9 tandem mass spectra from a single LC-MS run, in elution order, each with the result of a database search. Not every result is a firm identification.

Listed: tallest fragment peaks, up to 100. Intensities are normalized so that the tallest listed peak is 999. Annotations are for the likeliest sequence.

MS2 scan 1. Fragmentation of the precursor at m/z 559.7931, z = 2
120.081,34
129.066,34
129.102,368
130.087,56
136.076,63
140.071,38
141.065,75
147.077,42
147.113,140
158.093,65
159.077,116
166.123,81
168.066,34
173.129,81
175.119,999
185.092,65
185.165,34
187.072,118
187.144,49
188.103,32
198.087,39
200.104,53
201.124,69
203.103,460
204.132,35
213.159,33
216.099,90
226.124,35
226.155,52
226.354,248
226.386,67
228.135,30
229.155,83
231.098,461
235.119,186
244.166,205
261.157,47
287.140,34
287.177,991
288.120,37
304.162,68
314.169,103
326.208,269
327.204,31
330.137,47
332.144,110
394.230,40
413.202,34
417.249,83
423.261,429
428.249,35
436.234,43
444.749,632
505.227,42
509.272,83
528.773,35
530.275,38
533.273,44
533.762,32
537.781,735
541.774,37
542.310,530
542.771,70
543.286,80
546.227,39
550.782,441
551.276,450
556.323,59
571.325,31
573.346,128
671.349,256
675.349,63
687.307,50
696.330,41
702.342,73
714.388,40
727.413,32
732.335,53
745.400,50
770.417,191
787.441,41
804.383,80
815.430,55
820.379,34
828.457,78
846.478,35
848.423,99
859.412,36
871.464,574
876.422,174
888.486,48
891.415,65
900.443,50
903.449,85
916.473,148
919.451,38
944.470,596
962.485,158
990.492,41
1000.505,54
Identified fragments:
175.119: y1+ +R
304.162: y2+ +E
417.249: y3+ +L
573.346: y4+ +R
287.177: y4++
787.441: y6+ +VD
394.230: y6++
888.486: y7+ +T
444.749: y7++
509.272: y8++ +E
231.098: b2+ +TE
332.144: b3+ +T
702.342: b6+ +VDR
815.430: b7+ +L
944.470: b8+ +E
158.093: y1-NH3+
287.140: y2-NH3+
556.323: y4-NH3+
671.349: y5-NH3+
770.417: y6-NH3+
871.464: y7-NH3+
436.234: y7-NH3++
1000.505: y8-NH3+
413.202: b4-H2O+
203.103: a2+
916.473: a8+
550.782: parent-H2O++
551.276: parent-NH3++
173.129: int. TV-CO
201.124: int. TV
Interpretation: TETVDRLER
Posterior probability: 99%
Modified residues: none | Chemical formula: C45H79N15O18 | Calculated monoisotopic mass: 1117.5728 Da | Observed mass: 1117.572 Da

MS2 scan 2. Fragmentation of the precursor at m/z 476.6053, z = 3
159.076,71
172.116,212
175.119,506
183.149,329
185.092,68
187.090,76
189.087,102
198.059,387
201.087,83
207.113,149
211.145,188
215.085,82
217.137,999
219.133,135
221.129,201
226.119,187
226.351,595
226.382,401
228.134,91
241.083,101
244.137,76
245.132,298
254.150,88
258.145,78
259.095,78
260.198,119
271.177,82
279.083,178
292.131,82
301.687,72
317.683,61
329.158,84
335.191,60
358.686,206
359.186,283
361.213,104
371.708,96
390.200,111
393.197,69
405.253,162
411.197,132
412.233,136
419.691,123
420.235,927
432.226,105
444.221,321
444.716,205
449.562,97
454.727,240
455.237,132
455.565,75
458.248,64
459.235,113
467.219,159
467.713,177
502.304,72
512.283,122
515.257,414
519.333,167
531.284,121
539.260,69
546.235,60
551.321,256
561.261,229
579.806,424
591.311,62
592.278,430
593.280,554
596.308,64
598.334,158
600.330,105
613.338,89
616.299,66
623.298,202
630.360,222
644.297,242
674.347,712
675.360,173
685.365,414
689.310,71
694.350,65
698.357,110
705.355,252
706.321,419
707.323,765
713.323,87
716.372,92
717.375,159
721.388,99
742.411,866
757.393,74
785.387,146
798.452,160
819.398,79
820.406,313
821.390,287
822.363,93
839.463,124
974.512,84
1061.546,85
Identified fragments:
412.233: y3+ +HQK
598.334: y5+ +SV
685.365: y6+ +S
798.452: y7+ +L
512.283: y9++ +PQ
405.253: b3+ +KLY
502.304: b4+ +P
630.360: b5+ +Q
258.145: y2-NH3+
613.338: b5-NH3+
Interpretation: KLYPQLSSVHQK
Posterior probability: 90%
Modified residues: none | Chemical formula: C65H106N18O18 | Calculated monoisotopic mass: 1426.7932 Da | Observed mass: 1426.794 Da
Likely interfering peptide: SRAEAESM(ox)YQIK [z=3] - y2+ 260.198, b4+ 444.221, b5+ 515.257, y4+ 551.321, y5+ 698.357, y6+ 785.387

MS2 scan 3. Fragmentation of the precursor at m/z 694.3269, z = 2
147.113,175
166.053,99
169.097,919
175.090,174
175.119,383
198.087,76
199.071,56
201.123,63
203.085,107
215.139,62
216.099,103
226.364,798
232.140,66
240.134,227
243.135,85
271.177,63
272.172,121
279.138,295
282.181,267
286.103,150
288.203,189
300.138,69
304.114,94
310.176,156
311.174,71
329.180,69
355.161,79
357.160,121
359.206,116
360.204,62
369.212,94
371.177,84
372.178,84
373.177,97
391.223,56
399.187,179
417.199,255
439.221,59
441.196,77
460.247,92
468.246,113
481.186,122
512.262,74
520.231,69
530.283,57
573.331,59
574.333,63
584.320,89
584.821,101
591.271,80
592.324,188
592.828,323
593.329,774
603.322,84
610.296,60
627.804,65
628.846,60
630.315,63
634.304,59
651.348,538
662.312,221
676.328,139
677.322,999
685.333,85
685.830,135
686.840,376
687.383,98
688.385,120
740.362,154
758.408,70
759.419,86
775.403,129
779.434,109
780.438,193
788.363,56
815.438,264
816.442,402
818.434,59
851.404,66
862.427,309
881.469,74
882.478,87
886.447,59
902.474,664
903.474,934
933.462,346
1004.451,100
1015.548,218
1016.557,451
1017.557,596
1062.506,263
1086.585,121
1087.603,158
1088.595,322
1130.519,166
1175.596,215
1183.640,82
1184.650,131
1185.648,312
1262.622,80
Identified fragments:
147.113: y1+ +K
310.176: y2+ +Y
439.221: y3+ +E
740.362: y6+ +GML
1130.519: y9+ +DFQ
373.177: b3+ +EKD
520.231: b4+ +F
851.404: y7-NH3+
240.134: b2-H2O+
355.161: b3-H2O+
685.333: parent-H2O++
685.830: parent-NH3++
Interpretation: EKDFQGMLEYK
Posterior probability: 70%
Not ruled out: something unlisted 30%
Observed mass: 1386.639 Da

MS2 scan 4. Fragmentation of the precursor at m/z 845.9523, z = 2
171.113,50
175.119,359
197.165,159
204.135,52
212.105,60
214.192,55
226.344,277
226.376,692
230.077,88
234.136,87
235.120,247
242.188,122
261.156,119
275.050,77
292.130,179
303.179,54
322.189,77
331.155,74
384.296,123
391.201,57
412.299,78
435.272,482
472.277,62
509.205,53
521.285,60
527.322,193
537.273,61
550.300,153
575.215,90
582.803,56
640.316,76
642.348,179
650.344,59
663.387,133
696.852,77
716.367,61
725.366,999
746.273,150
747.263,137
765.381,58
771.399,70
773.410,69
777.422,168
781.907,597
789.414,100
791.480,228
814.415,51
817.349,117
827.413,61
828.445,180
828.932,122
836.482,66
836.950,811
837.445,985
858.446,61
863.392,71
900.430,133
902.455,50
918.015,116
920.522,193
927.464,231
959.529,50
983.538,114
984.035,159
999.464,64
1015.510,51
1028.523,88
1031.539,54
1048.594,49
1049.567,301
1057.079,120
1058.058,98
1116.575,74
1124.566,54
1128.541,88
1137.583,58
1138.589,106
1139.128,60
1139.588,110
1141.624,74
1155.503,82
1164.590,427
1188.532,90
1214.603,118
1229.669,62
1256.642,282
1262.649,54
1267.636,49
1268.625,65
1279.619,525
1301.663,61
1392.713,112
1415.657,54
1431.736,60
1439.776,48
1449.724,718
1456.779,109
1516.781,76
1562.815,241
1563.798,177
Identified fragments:
175.119: y1+ +R
322.189: y2+ +F
435.272: y3+ +L
550.300: y4+ +D
663.387: y5+ +L
791.480: y6+ +K
920.522: y7+ +E
1049.567: y8+ +E
1164.590: y9+ +D
582.803: y9++
1279.619: y10+ +D
640.316: y10++
1392.713: y11+ +L
696.852: y11++
1449.724: y12+ +G
725.366: y12++
1562.815: y13+ +I
781.907: y13++
242.188: b2+ +KI
412.299: b4+ +GL
527.322: b5+ +D
642.348: b6+ +D
771.399: b7+ +E
900.430: b8+ +E
1028.523: b9+ +K
1141.624: b10+ +L
1256.642: b11+ +D
1516.781: b13+ +LF
1031.539: y8-H2O+
1431.736: y12-H2O+
716.367: y12-H2O++
214.192: a2+
384.296: a4+
836.950: parent-H2O++
837.445: parent-NH3++
171.113: int. IG
Interpretation: KIGLDDEEKLDLFR
Posterior probability: 99%
Modified residues: none | Chemical formula: C75H123N19O25 | Calculated monoisotopic mass: 1689.8938 Da | Observed mass: 1689.890 Da

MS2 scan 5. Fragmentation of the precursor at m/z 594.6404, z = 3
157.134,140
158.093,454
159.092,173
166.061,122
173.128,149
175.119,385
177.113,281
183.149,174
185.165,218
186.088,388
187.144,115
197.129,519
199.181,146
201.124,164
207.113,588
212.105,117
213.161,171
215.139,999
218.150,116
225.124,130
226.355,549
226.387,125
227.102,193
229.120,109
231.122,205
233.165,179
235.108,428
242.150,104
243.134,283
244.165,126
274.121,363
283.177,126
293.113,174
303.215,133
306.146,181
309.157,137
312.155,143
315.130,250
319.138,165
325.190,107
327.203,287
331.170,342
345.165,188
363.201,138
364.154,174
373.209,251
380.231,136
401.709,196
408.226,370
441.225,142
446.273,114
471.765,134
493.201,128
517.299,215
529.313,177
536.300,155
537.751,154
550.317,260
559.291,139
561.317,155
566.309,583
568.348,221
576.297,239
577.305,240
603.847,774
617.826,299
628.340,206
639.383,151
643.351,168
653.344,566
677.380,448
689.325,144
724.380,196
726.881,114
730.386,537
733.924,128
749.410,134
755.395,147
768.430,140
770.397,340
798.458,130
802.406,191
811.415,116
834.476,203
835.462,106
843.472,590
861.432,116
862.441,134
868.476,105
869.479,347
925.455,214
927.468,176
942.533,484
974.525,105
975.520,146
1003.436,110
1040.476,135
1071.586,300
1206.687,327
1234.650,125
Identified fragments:
175.119: y1+ +R
303.215: y2+ +K
529.313: y4+ +PE
643.351: y5+ +N
730.386: y6+ +S
843.472: y7+ +L
942.533: y8+ +V
1071.586: y9+ +E
536.300: y9++
1234.650: y10+ +Y
617.826: y10++
653.344: y11++ +A
726.881: y12++ +F
770.397: y13++ +S
243.134: b2+ +EI
158.093: y1-NH3+
225.124: b2-H2O+
312.155: b3-H2O+
215.139: a2+
306.146: int. SFA
364.154: int. AYE
Interpretation: EISFAYEVLSNPEKR
Posterior probability: 99%
Modified residues: none | Chemical formula: C80H124N20O26 | Calculated monoisotopic mass: 1780.8996 Da | Observed mass: 1780.899 Da

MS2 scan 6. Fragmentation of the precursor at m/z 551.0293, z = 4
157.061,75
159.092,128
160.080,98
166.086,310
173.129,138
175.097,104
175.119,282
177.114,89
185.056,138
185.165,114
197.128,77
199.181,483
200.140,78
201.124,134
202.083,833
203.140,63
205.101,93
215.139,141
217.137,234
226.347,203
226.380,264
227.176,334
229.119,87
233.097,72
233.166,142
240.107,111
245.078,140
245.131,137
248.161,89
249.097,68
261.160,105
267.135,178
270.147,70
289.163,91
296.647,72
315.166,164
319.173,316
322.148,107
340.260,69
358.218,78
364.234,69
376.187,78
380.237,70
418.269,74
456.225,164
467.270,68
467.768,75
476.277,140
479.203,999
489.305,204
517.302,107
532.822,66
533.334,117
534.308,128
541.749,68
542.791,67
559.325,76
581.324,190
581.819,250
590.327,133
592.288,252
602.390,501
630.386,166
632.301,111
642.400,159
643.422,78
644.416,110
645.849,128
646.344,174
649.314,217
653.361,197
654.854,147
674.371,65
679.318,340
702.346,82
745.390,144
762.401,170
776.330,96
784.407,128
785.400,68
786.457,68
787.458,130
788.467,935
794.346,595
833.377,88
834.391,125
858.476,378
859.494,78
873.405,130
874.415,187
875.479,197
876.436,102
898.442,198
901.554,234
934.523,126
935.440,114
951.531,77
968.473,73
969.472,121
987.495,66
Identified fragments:
175.119: y1+ +R
319.173: y3+ +GS
479.203: y4+ +C(cam)
240.107: y4++
592.288: y5+ +L
296.647: y5++
679.318: y6+ +S
794.346: y7+ +D
951.531: b8+
476.277: b8++
532.822: b9++ +I
590.327: b10++ +D
654.854: b11++ +E
776.330: y7-H2O+
249.097: b2-NH3+
674.371: b6-NH3+
786.457: b7-H2O+
934.523: b8-NH3+
467.270: b8-H2O++
467.768: b8-NH3++
581.324: b10-H2O++
581.819: b10-NH3++
645.849: b11-H2O++
646.344: b11-NH3++
376.187: int. FID
Interpretation: QHKPSIIFIDEVDSLC(cam)GSR
Posterior probability: 99%
Modified residues: carbamidomethylation on C16 | Chemical formula: C95H153N27O31S | Calculated monoisotopic mass: 2200.0947 Da | Observed mass: 2200.088 Da
Likely interfering peptide: SNIWLAAVTK [z=2] - b2+ 202.083, y2+ 248.161, b3+ 315.166, y4+ 418.269, y5+ 489.305, y6+ 602.390, y7+ 788.467, y8+ 901.554

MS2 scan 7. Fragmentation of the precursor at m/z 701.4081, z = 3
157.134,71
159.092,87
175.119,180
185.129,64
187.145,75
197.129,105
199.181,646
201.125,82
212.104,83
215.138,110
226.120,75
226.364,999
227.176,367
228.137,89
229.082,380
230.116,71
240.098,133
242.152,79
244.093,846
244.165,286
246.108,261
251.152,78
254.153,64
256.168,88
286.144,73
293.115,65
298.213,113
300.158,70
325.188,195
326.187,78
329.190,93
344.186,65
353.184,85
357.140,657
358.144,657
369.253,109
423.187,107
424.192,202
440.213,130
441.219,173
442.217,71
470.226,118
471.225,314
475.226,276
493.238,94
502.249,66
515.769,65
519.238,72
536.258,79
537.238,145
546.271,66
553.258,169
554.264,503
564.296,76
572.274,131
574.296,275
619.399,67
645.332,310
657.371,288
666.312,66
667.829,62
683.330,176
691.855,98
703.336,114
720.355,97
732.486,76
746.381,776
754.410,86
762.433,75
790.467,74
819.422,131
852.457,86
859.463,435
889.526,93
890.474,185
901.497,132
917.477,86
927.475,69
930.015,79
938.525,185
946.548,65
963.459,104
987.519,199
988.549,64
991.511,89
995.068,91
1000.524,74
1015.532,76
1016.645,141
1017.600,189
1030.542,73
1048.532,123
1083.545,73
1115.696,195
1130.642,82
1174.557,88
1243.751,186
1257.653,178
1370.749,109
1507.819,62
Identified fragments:
175.119: y1+ +R
475.226: y4+ +GNE
574.296: y5+ +V
645.332: y6+ +A
746.381: y7+ +T
859.463: y8+ +I
987.519: y9+ +Q
1257.653: y12+ +GNV
1370.749: y13+ +L
754.410: y14++ +H
938.525: y18++
995.068: y19++ +L
227.176: b2+ +IL
298.213: b3+ +A
369.253: b4+ +A
732.486: b7+ +ILH
1115.696: b11+
1243.751: b12+ +Q
930.015: y18-NH3++
199.181: a2+
228.137: int. AVG
256.168: int. LAA
Interpretation: ILAAILHLGNVQITAVGNER
Posterior probability: 99%
Modified residues: none | Chemical formula: C93H160N28O27 | Calculated monoisotopic mass: 2101.2008 Da | Observed mass: 2101.202 Da

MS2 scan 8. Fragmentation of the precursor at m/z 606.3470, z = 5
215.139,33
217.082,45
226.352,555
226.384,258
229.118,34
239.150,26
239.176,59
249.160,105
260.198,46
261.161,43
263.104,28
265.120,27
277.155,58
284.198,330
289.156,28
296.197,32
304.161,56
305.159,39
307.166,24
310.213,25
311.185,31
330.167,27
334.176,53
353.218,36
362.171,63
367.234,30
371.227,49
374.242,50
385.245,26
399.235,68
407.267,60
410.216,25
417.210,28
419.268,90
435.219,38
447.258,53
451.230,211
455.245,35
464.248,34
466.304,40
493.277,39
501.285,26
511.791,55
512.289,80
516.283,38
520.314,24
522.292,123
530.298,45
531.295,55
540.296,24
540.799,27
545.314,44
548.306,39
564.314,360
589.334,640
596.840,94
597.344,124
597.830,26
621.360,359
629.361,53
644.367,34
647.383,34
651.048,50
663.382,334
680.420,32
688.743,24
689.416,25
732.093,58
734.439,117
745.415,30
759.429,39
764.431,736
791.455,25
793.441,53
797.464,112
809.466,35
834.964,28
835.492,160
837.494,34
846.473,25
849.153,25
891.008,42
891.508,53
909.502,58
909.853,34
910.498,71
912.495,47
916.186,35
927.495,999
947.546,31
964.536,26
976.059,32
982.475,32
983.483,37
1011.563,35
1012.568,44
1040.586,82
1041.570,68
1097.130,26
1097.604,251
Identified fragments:
260.198: y2+ +IK
407.267: y3+ +F
522.292: y4+ +D
621.360: y5+ +V
311.185: y5++
734.439: y6+ +I
835.492: y7+ +T
964.536: y8+ +E
1011.563: y17++
284.198: b3+ +VAL
371.227: b4+ +S
976.059: b18++
651.048: b18+++
688.743: b19+++ +L
1097.130: b20++ +E
353.218: b4-H2O+
466.304: b5-H2O+
Interpretation: VALSLLGSHKPLILQHENLETIVDFIK
Posterior probability: 90%
Modified residues: none | Chemical formula: C140H231N35O39 | Calculated monoisotopic mass: 3026.7168 Da | Observed mass: 3026.699 Da

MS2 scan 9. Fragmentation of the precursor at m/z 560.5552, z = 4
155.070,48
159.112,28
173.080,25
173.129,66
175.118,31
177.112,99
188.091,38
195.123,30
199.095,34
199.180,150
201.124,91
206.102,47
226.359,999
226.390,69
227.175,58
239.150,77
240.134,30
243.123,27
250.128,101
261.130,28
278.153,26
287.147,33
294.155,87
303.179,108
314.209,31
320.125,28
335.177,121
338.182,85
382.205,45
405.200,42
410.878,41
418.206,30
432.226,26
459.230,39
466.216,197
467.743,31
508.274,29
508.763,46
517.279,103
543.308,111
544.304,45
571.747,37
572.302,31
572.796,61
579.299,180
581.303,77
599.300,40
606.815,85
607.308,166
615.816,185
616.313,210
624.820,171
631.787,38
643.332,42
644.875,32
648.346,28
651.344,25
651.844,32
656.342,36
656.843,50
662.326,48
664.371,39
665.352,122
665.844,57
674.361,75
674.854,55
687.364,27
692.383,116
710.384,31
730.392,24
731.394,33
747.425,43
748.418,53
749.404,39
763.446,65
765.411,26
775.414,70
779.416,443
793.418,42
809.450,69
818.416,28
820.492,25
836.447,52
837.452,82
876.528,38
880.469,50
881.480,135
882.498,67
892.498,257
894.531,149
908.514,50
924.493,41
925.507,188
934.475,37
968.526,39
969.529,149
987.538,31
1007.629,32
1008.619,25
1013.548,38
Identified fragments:
278.153: y2+ +MK
335.177: y3+ +G
466.216: y4+ +M
579.299: y5+ +I
692.383: y6+ +L
779.416: y7+ +S
892.498: y8+ +I
418.206: b7++
934.475: b8+ +V
467.743: b8++
517.279: b9++ +V
581.303: b10++ +Q
624.820: b11++ +S
674.361: b12++ +V
338.182: y6-NH3++
239.150: b2-H2O+
240.134: b2-NH3+
459.230: b8-NH3++
508.274: b9-H2O++
508.763: b9-NH3++
572.302: b10-H2O++
572.796: b10-NH3++
615.816: b11-H2O++
616.313: b11-NH3++
665.352: b12-H2O++
665.844: b12-NH3++
765.411: b14-H2O++
314.209: int. ISL
648.346: int. PHVVQS
Interpretation: QKEQSPHVVQSVISLIMGMK
Posterior probability: 99%
Modified residues: none | Chemical formula: C97H167N27O29S2 | Calculated monoisotopic mass: 2238.1864 Da | Observed mass: 2238.192 Da

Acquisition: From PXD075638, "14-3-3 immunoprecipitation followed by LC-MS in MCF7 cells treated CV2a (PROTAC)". Sample source (organism): Homo sapiens. The study tests whether a molecular glue-based PROTAC (CV2a), linking a 14-3-3/ERα stabilizer to a VHL ligand, stabilizes the 14-3-3/ERα complex in cells. MCF7 cells were treated with vehicle (DMSO) or 10 µM CV2a for 6 or 24 h, and endogenous 14-3-3 was immunoprecipitated and its interactors were profiled by label-free LC-MS/MS. Pan-14-3-3 antibody immunoprecipitation from 1 mg lysate on protein A/G magnetic beads, on-bead trypsin digestion, C18 desalting; nanoLC C18 50 cm, 68 min gradient, Orbitrap Exploris 480, DDA HCD positive mode. The sample: strain: MCF7; material: cells; extract: pan-14-3-3 immunoprecipitation. Protease used: trypsin. Spectra were recorded on Orbitrap Exploris 480 using HCD fragmentation.